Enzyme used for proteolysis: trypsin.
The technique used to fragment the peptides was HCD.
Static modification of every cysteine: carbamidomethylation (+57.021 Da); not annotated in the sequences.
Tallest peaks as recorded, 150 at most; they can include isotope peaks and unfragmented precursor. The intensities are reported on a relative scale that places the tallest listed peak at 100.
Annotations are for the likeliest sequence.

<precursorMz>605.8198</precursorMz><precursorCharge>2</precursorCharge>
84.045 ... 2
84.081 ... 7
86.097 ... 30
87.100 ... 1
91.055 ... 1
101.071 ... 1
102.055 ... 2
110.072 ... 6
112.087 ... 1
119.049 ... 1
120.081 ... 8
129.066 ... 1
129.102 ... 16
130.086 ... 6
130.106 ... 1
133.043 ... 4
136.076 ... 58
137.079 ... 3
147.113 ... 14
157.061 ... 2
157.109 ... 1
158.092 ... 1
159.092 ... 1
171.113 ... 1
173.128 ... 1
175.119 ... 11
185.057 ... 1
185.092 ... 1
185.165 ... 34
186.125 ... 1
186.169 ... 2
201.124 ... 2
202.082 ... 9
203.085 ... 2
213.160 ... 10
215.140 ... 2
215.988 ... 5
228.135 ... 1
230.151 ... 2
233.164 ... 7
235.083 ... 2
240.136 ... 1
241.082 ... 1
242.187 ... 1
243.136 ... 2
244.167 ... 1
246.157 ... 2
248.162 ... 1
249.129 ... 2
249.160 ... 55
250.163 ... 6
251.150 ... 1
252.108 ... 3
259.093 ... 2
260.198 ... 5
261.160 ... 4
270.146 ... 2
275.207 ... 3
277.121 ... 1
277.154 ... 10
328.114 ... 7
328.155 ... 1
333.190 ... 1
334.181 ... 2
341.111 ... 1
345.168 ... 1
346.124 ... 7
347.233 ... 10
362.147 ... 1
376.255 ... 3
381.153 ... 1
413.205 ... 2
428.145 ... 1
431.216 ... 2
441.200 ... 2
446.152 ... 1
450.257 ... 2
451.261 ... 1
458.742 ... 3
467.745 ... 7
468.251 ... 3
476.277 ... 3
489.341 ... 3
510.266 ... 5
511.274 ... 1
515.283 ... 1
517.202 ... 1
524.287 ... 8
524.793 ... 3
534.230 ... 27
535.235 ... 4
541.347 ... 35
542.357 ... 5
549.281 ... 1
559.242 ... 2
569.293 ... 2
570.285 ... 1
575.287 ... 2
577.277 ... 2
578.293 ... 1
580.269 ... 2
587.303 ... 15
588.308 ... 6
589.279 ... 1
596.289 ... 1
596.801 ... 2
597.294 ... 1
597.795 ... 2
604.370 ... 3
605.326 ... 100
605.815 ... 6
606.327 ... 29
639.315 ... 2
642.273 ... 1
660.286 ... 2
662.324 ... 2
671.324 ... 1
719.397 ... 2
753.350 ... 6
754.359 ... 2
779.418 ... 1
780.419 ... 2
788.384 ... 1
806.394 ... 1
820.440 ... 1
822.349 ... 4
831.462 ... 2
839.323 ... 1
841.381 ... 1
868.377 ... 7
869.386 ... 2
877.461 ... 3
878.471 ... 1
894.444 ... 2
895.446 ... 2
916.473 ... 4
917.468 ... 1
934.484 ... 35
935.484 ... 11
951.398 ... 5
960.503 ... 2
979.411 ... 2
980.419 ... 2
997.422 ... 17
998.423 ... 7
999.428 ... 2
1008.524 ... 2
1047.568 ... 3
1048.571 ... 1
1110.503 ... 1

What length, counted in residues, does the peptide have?
A total of 11 residues.

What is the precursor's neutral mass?
1209.625 Da, where the mass equals 2 times (m/z − 1.00728).

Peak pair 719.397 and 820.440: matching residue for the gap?
That is a gap of 101.043, so it matches threonine (T) (residue mass 101.048).

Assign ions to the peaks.
147.113 -> y1 +K | 275.207 -> y2 +K | 376.255 -> y3 +T | 489.341 -> y4 +L | 719.397 -> y6 +DD | 820.440 -> y7 +T | 877.461 -> y8 +G | 934.484 -> y9 +G | 467.745 -> y9++ | 1047.568 -> y10 +L | 524.287 -> y10++ | 277.154 -> b2 +YL | 129.102 -> y1-H2O | 130.086 -> y1-NH3 | 916.473 -> y9-H2O | 458.742 -> y9-H2O++ | 515.283 -> y10-H2O++ | 249.160 -> a2 | 605.815 -> prec++ | 228.135 -> int. LGG | 84.081 -> Imm-K-NH3 | 86.097 -> Imm-L/I | 136.076 -> Imm-Y | 87.100 -> Imm-L/I iso1 | 130.106 -> y1-H2O iso1 | 137.079 -> Imm-Y iso1 | 250.163 -> a2 iso1 | 468.251 -> y9++ iso1 | 524.793 -> y10++ iso1 | 878.471 -> y8 iso1 | 935.484 -> y9 iso1 | 1048.571 -> y10 iso1

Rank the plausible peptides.
YLGGTDDLTKK
Reliability: 99%
Further peaks fit a co-eluting peptide: LFECSNQTGR [z=2] - 175.119 -> y1 | 261.160 -> b2 | 333.190 -> y3 | 575.287 -> y5 | 662.324 -> y6 | 822.349 -> y7 | 951.398 -> y8 | 980.419 -> b8